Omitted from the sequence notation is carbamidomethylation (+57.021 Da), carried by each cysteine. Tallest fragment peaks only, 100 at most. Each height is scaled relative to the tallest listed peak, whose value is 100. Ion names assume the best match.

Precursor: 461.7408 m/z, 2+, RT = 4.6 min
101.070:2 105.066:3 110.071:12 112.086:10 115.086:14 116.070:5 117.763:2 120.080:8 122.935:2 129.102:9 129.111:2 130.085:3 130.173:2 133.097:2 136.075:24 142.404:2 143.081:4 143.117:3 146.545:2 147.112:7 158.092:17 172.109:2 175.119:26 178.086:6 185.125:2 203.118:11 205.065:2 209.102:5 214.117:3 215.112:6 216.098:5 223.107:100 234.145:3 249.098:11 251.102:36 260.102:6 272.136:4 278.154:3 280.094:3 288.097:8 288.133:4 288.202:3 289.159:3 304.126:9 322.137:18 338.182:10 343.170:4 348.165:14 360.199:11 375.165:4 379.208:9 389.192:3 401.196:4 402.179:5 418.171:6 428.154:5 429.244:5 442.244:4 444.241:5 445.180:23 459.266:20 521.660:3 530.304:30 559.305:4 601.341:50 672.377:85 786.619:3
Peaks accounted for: 175.119 (y1 +R), 289.159 (y2 +N), 360.199 (y3 +A), 459.266 (y4 +V), 530.304 (y5 +A), 601.341 (y6 +A), 672.377 (y7 +A), 251.102 (b2 +SY), 322.137 (b3 +A), 158.092 (y1-NH3), 272.136 (y2-NH3), 343.170 (y3-NH3), 442.244 (y4-NH3), 304.126 (b3-H2O), 375.165 (b4-H2O), 223.107 (a2), 115.086 (int. AA-CO), 143.081 (int. AA), 214.117 (int. AAA), 112.086 (imm R-NH3), 136.075 (imm Y)
Possible peptides:
1) SYAAAVANR (99%)
Modified residues: none
Chemical formula: C39H63N13O13
Theoretical neutral mass: 921.4668 Da
Matched intensity: 66%
Cleavages seen: 7 of 8
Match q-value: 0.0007
Precursor neutral mass: 921.467 Da
Order not shown by the fragments: S1-Y2

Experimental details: Proteolysis was carried out with trypsin. Measurements were performed with Orbitrap Fusion Lumos as the instrument.